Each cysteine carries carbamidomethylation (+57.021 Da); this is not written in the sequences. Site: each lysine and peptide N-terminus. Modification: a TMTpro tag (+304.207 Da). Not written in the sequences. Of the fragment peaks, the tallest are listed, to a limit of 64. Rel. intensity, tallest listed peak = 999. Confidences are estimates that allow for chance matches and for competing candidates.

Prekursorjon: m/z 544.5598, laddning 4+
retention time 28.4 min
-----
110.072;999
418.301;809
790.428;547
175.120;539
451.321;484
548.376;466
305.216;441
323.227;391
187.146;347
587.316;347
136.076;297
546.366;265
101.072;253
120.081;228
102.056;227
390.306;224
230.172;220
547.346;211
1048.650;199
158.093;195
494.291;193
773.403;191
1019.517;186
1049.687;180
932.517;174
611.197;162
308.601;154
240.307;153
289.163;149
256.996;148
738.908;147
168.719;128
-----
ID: IQEDVLADKHENR
Match confidence: very strong
Modified residues: only the fixed ones
Error: +7.4 ppm
Intensity explained: 56%
Cleavages seen: 7 of 12
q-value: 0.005
Protein: UDP-glucose:glycoprotein glucosyltransferase 1 (Uggt2, E9Q4X2)
Position in protein: 1183-1195
Species: Mus musculus
Ions assigned:
175.120 → y1+
289.163 → y2+
494.291 → y5++
587.316 → y7++
418.301 → b1+
546.366 → b2+
790.428 → b4+
158.093 → y1-NH3+
773.403 → b4-NH3+
390.306 → a1+
101.072 → imm(Q)
102.056 → imm(E)
110.072 → imm(H)
305.216 → tag ion

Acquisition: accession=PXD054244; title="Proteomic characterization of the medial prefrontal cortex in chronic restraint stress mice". The origin of the sample is Mus musculus. The protease here was trypsin. Instrument | Orbitrap Fusion Lumos.